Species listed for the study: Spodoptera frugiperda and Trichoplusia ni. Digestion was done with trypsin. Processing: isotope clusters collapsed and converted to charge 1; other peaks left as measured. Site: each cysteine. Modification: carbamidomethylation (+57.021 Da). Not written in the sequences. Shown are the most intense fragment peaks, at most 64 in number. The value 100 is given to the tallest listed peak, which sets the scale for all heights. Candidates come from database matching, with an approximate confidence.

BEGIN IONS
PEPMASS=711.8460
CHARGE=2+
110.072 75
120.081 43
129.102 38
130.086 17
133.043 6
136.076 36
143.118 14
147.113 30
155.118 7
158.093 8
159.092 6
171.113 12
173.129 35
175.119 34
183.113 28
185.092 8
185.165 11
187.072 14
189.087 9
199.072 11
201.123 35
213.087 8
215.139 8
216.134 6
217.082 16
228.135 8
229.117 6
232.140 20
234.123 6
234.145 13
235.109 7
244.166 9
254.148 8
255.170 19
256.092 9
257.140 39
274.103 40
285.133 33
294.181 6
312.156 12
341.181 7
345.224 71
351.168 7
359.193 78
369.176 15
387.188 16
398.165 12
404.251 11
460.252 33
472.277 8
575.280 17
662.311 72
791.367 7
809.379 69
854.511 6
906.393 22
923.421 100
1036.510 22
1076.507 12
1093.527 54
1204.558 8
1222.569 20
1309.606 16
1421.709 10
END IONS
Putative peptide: LSEGLNFSDDLGR
Conf.: 99%
Competing matches: n/a
Elemental formula: C60H95N17O23
Theoretical neutral mass: 1421.6787 Da
Bonds covered: 12 of 12
Observed mass: 1421.677 Da
Ions assigned:
175.12 → y1
232.14 → y2
345.22 → y3
460.25 → y4
575.28 → y5
662.31 → y6
809.38 → y7
923.42 → y8
1036.51 → y9
1093.53 → y10
1222.57 → y11
1309.61 → y12
201.12 → b2
387.19 → b4
158.09 → y1-NH3
791.37 → y7-H2O
906.39 → y8-NH3
1076.51 → y10-NH3
1204.56 → y11-H2O
183.11 → b2-H2O
312.16 → b3-H2O
369.18 → b4-H2O
173.13 → a2
359.19 → a4
143.12 → GL-CO internal
171.11 → GL internal
187.07 → EG internal
189.09 → SE-CO internal
199.07 → SE-H2O internal
217.08 → SE internal
228.14 → LN internal
229.12 → DL internal
235.11 → FS internal
256.09 → SEG-H2O internal
274.10 → SEG internal
120.08 → imm F